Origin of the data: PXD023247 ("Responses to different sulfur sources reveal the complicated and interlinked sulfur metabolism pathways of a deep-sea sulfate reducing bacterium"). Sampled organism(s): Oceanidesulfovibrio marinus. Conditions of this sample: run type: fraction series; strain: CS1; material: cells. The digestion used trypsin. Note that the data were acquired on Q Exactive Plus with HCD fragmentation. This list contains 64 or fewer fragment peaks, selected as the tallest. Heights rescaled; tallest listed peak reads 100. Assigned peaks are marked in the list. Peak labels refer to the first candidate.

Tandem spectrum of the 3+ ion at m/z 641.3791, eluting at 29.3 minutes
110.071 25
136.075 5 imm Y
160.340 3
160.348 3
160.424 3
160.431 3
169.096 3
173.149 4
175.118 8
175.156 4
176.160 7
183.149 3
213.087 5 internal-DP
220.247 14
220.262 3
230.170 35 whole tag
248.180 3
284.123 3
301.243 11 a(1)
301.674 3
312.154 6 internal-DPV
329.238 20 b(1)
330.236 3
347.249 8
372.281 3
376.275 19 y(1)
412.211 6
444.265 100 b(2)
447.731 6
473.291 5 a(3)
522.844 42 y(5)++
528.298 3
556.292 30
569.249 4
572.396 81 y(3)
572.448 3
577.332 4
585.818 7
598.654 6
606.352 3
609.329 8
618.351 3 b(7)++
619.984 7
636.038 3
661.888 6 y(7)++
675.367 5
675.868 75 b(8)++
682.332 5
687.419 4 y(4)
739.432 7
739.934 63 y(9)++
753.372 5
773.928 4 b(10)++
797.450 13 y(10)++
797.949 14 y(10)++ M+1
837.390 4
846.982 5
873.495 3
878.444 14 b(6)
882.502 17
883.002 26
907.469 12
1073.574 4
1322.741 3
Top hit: (tmt)-VDGVYDK(tmt)DPVK(tmt), probability 99%
PTMs: a TMT 6/10/11-plex tag on the N-terminus, a TMT 6/10/11-plex tag on K7 and a TMT 6/10/11-plex tag on K11 | Molecular formula: C79[13C]12H147N16[15N]3O25 | Mass error: +1.3 ppm | Explained intensity: 64% | Backbone bonds with an ion: 7 of 10 | From protein: Uridylate kinase (pyrH, A0ABX6NEZ3) | Measured neutral mass: 1921.115 Da